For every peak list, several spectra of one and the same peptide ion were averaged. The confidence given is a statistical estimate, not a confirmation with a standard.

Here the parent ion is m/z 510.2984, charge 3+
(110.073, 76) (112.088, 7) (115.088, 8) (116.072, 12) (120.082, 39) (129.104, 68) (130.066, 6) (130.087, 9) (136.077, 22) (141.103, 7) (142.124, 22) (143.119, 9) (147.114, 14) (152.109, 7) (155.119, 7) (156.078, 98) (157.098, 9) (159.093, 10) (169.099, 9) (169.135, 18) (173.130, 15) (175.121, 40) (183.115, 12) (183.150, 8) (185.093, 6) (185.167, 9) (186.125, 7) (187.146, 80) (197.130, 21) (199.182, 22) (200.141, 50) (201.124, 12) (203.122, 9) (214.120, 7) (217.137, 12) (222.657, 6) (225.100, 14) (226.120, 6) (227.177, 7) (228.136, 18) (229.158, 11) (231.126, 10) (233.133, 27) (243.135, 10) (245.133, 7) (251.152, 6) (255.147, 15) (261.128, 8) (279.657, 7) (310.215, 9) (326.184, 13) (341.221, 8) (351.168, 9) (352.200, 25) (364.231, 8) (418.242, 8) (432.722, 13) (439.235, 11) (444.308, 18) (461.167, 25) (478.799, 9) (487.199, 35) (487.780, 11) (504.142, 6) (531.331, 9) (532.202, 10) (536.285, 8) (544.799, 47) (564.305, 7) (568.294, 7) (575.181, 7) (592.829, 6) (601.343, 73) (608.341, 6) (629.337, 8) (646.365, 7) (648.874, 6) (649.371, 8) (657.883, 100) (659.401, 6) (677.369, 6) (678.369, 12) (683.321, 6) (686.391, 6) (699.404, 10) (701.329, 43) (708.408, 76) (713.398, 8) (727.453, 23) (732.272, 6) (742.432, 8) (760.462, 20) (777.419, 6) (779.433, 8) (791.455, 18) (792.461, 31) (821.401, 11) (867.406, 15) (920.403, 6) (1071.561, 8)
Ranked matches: {"ITIINNTLSDIRR": 0.99}
Modifications: none | Elemental formula: C65H117N21O21 | Theoretical neutral mass: 1527.8733 Da | Share of listed intensity explained: 32% | Source protein: Dihydrolipoyllysine-residue acetyltransferase component of pyruvate dehydrogenase complex (aceF, P06959) | Protein positions: 615-627 | Protein's organism: Escherichia coli
Peak identities: 175.121 [y1 +R], 444.308 [y3 +IR], 222.657 [y3^2], 646.365 [y5 +SD], 487.780 [y8^2 +NTL], 544.799 [y9^2 +N], 601.343 [y10^2 +I], 657.883 [y11^2 +I], 708.408 [y12^2 +T], 629.337 [y5-17], 742.432 [y6-17], 1071.561 [y9-17], 536.285 [y9-17^2], 592.829 [y10-17^2], 648.874 [y11-18^2], 649.371 [y11-17^2], 699.404 [y12-18^2], 197.130 [b2-18], 310.215 [b3-18], 187.146 [a2], 341.221 [int(IIN)], 112.088 [imm(R-17)]

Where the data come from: Sample: Escherichia coli. Method used for fragmentation: HCD.